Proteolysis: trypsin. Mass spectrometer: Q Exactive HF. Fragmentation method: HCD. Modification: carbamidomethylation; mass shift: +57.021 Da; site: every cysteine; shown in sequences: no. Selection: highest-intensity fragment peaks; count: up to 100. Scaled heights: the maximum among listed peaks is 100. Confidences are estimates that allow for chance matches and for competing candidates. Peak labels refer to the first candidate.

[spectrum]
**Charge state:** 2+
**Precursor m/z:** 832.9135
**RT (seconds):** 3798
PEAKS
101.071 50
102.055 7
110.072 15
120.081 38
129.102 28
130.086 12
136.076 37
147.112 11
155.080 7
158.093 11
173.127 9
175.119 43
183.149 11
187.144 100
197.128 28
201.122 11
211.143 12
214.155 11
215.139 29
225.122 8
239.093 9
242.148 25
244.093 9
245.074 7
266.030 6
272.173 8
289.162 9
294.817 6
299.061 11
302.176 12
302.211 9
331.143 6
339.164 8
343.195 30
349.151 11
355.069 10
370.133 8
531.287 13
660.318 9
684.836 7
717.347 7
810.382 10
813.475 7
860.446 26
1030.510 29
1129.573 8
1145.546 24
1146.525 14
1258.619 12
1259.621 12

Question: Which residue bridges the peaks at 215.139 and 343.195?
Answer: Observed difference: 128.056. Matching residue: glutamine (Q). Residue mass: 128.059.

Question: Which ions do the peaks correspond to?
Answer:
- a2, 187.144
- imm(Q), 101.071
- y1, 175.119
- b3, 343.195
- b2, 215.139
- y9-64, 1030.510
- b2-18, 197.128
- y7, 860.446
- y10-64, 1145.546
- y4, 531.287
- y11-64 M+1, 1259.621
- y11-64, 1258.619
- y1-17, 158.093
- y2, 289.162
- imm(E), 102.055

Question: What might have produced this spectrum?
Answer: TIQLDSM(ox)SLEELNR
Certainty: 0.99

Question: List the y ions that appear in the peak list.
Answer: y1, y2, y4 and y7.